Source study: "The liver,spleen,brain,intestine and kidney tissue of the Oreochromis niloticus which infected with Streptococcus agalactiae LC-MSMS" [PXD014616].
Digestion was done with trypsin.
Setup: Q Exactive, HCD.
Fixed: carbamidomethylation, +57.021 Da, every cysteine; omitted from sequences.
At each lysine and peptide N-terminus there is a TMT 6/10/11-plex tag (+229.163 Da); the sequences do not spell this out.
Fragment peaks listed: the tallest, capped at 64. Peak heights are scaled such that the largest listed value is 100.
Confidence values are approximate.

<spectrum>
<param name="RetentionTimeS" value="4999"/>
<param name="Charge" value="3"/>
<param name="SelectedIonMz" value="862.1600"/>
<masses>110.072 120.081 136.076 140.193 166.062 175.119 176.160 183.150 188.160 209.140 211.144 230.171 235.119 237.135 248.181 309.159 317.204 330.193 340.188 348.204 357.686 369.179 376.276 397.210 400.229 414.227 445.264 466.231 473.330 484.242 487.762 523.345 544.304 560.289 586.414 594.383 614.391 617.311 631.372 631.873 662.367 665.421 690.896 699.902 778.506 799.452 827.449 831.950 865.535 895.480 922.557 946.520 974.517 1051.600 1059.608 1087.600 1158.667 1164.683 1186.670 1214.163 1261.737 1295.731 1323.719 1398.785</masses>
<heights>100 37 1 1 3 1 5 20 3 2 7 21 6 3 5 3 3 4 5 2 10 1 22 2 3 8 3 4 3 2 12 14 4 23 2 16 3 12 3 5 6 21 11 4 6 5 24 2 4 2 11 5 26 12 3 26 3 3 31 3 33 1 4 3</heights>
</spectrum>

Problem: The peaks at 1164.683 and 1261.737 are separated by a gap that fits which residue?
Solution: The distance between the peaks is 97.054, which fits the residue mass of proline (P), 97.053.

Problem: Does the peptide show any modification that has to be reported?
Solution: Modifications to report: none.

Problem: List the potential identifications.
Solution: SQDGPLFLVHPIEGSIAAFK
Confidence: secure

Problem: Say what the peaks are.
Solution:
- 376.276: y1 +K
- 523.345: y2 +F
- 594.383: y3 +A
- 665.421: y4 +A
- 778.506: y5 +I
- 865.535: y6 +S
- 922.557: y7 +G
- 1051.600: y8 +E
- 1164.683: y9 +I
- 1261.737: y10 +P
- 631.372: y10^2+
- 1398.785: y11 +H
- 699.902: y11^2+
- 317.204: b1 +S
- 445.264: b2 +Q
- 560.289: b3 +D
- 617.311: b4 +G
- 827.449: b6 +PL
- 974.517: b7 +F
- 1087.600: b8 +L
- 1186.670: b9 +V
- 1323.719: b10 +H
- 662.367: b10^2+
- 690.896: y11-H2O^2+
- 895.480: b15-NH3^2+
- 799.452: a6
- 946.520: a7
- 1059.608: a8
- 1158.667: a9
- 1295.731: a10
- 183.150: internal PL-CO
- 209.140: internal VH-CO
- 211.144: internal PL
- 235.119: internal HP
- 237.135: internal VH
- 340.188: internal PIE
- 348.204: internal HPI
- 397.210: internal PIEG
- 484.242: internal PIEGS
- 110.072: immonium H
- 120.081: immonium F
- 230.171: cleaved tag

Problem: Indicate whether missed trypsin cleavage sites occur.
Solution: No.

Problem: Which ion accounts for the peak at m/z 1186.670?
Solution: At m/z 1186.670: b9, corresponding to the first 9 residues (SQDGPLFLV), charge 1+.